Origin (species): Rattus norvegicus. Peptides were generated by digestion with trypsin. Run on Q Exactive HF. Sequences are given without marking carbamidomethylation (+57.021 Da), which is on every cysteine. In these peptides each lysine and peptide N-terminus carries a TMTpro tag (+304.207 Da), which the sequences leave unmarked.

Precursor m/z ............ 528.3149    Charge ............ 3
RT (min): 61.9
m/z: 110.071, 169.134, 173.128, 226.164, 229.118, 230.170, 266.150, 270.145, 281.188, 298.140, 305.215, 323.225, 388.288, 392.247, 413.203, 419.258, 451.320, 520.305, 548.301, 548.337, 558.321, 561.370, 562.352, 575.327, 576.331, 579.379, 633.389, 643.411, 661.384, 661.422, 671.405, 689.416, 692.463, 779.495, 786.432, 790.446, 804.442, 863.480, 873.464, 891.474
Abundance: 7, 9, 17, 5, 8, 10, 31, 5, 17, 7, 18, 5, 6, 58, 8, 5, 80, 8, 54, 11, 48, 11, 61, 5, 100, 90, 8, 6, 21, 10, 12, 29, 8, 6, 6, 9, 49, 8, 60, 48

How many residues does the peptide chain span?
9 residues in total.

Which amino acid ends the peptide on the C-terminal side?
K = lysine.

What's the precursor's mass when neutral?
The value is 1581.923 Da, the product of (m/z − 1.00728) and 3.

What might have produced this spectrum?
SPSIDSIQK (prob. 99%)

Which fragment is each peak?
y1 451.320 | y1^2 226.164 | y2 579.379 | y3 692.463 | y4 779.495 | b1 392.247 | b3 576.331 | b4 689.416 | b5 804.442 | b6 891.474 | y2-18 561.370 | y2-17 562.352 | b3-18 558.321 | b4-18 671.405 | b5-18 786.432 | b6-18 873.464 | a3 548.337 | a4 661.422 | a6 863.480 | int(ID) 229.118 | int(PSID) 413.203 | whole tag 305.215

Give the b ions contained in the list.
b1, b3, b4, b5 and b6.